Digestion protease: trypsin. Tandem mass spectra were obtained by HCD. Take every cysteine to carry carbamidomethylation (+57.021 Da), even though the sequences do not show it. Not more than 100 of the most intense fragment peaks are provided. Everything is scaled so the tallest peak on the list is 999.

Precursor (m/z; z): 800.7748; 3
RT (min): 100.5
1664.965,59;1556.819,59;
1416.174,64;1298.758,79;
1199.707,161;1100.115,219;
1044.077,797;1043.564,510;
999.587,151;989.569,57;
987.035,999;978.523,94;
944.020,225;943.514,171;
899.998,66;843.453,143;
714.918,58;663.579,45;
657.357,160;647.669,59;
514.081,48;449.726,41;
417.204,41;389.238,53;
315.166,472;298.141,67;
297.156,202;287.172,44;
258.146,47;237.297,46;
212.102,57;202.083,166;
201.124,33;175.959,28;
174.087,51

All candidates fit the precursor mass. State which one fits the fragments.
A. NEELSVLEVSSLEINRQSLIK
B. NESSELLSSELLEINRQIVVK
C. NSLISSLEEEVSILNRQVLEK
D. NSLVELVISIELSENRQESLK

The answer is NSLISSLEEEVSILNRQVLEK, option C.

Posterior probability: 99%
Peak annotations:
- 987.035: y17++
- 1043.564: y18++
- 315.166: b3
- 944.020: y16++ isotope
- 1100.115: y19++
- 297.156: b3-H2O
- 943.514: y16++
- 202.083: b2
- 1199.707: y10
- 999.587: y8
- 843.453: y14++
- 978.523: y17-NH3++
- 298.141: b3-NH3
- 899.998: y15++
- 389.238: y3
- 174.087: a2
- 258.146: y2-H2O
- 287.172: a3
- 201.124: internal-SL